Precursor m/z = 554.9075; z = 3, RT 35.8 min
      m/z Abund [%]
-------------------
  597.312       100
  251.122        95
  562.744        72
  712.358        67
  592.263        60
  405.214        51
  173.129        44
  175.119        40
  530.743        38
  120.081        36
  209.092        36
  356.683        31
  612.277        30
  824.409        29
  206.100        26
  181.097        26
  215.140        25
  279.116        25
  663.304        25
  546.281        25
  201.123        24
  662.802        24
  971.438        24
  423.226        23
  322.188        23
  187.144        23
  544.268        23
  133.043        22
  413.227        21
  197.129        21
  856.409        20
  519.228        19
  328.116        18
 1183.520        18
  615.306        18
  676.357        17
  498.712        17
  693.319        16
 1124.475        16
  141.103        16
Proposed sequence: MFSNPDN[+0.9840]GSPAMTHR - 0.99
Modified residues: deamidation on N7
Formula: C68H103N21O24S2
Mass error: +4.8 ppm
Backbone bonds with an ion: 9 of 14
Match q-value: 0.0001
Protein: Electrogenic sodium bicarbonate cotransporter 1 (Slc4a4, O88343)
Organism: Mus musculus
Order not shown by the fragments: M1-F2, S3-N4, P5-D6, G8-S9, T13-H14
Ion assignments:
* 175.119 = y1
* 413.227 = y3
* 544.268 = y4
* 615.306 = y5
* 712.358 = y6
* 356.683 = y6^2
* 856.409 = y8
* 971.438 = y9
* 1183.520 = y11
* 592.263 = y11^2
* 279.116 = b2
* 251.122 = a2
* 328.116 = int. PDN[+0.9840]
* 120.081 = Imm-F

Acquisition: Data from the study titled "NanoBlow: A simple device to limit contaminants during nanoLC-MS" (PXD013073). Source organism: Mus musculus. Experimental condition: material: brain tryptic digest; dose: 100 ng peptide injected. Protease used: trypsin. The instrument was Q Exactive, and the fragmentation method was HCD.